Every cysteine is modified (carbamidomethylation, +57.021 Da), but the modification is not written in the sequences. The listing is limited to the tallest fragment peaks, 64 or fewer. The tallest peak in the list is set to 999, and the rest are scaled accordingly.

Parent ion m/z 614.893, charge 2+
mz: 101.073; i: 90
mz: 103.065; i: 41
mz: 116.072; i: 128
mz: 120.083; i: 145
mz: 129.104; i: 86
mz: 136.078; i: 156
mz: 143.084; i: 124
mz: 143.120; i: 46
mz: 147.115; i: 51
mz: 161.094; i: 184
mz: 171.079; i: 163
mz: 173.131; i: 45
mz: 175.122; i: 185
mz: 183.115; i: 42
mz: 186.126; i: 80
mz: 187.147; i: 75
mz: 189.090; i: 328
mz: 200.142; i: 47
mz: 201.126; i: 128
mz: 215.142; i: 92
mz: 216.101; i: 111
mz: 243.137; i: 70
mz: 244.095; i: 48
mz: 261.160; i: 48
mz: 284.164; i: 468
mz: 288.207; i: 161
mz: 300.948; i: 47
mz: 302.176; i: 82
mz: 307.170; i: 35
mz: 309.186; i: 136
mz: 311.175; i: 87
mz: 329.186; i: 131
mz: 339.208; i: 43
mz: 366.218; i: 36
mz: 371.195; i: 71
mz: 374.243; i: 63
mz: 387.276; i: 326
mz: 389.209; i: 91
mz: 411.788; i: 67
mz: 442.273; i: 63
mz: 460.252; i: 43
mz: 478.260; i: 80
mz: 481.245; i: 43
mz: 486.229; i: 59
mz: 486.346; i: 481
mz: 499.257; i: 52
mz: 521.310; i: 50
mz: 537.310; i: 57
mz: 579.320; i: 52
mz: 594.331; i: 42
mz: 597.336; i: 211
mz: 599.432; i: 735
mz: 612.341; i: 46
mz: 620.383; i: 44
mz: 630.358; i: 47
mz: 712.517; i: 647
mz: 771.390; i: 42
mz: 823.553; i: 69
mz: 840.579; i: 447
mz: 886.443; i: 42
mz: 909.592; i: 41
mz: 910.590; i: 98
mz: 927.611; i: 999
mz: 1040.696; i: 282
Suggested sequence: STLSQLLVVLR (confident, 99%)
Calculated monoisotopic mass: 1227.7551 Da
Matched intensity: 75%
Backbone bonds with an ion: 9 of 10
Protein match: ATP-dependent helicase/deoxyribonuclease subunit B (addB, A0AAW8RCI4)
Organism: Carnobacterium divergens
Order not fixed by the main ion series: S1-T2
What each peak is: 101.073 [Imm-Q], 161.094 [a2], 171.079 [b2-H2O], 173.131 [int. LS-CO], 175.122 [y1], 183.115 [int. LS-H2O], 187.147 [int. TL-CO], 189.090 [b2], 201.126 [int. LS], 215.142 [int. TL], 216.101 [int. SQ], 284.164 [b3-H2O], 288.207 [y2], 302.176 [b3], 311.175 [int. LSQ-H2O], 329.186 [int. LSQ], 371.195 [b4-H2O], 387.276 [y3], 389.209 [b4], 442.273 [int. LSQL], 486.346 [y4], 499.257 [b5-H2O], 599.432 [y5], 612.341 [b6-H2O], 630.358 [b6], 712.517 [y6], 823.553 [y7-NH3], 840.579 [y7], 909.592 [y8-H2O], 910.590 [y8-NH3], 927.611 [y8], 1040.696 [y9]

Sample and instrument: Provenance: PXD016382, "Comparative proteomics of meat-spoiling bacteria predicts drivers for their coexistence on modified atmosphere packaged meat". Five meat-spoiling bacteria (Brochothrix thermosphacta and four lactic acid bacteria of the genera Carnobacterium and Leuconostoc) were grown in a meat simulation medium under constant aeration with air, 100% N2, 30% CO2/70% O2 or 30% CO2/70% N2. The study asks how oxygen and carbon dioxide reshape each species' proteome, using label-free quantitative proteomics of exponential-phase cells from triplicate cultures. Experimental condition: material: bacterial cells; medium: meat simulation medium; time: exponential growth phase. Digestion was done with trypsin. Fragmentation by HCD; spectra measured on Q Exactive HF-X.